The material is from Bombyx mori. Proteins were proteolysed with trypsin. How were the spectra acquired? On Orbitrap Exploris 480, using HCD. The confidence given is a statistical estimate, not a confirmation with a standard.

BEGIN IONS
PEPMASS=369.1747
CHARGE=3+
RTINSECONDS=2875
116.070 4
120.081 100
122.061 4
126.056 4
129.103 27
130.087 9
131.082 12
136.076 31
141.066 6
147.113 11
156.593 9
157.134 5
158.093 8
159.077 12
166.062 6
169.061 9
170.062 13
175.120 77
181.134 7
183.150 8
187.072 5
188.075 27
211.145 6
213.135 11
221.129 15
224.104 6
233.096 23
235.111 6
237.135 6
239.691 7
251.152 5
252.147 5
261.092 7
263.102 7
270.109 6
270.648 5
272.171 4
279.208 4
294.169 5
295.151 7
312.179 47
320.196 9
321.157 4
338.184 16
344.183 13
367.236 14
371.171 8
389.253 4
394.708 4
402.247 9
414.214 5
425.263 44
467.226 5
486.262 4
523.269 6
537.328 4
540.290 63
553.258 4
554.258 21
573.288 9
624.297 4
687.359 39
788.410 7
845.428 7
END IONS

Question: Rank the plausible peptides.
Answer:
#1 MEGTFDIHR: 0.99

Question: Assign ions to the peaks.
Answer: 175.12 [y1 +R], 312.18 [y2 +H], 156.59 [y2²⁺], 425.26 [y3 +I], 213.14 [y3²⁺], 540.29 [y4 +D], 270.65 [y4²⁺], 687.36 [y5 +F], 344.18 [y5²⁺], 788.41 [y6 +T], 394.71 [y6²⁺], 845.43 [y7 +G], 261.09 [b2 +ME], 158.09 [y1-NH3], 294.17 [y2-H2O], 295.15 [y2-NH3], 523.27 [y4-NH3], 414.21 [y7-H2O²⁺], 233.10 [a2], 553.26 [precursor²⁺], 131.08 [GT-CO internal], 141.07 [GT-H2O internal], 159.08 [GT internal], 169.06 [EG-H2O internal], 187.07 [EG internal], 251.15 [IH internal], 263.10 [FD internal], 120.08 [imm F]